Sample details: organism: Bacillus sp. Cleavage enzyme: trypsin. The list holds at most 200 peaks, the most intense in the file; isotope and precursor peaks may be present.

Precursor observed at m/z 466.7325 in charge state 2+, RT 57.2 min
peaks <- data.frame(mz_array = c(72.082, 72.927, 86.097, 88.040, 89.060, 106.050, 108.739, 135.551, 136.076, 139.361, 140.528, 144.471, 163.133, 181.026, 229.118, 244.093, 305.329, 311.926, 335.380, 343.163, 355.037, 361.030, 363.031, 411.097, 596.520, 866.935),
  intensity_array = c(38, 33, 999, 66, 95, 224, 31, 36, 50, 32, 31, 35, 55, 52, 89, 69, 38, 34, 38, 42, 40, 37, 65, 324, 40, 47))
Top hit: NEVEELLS
Confidence in the match: 80%
Neutral mass: 931.450 Da
Identified fragments:
- 86.097: immonium L/I
- 106.050: y1+
- 229.118: internal-EV
- 244.093: b2+
- 88.040: y1-H2O+
- 343.163: b3+
- 72.082: immonium V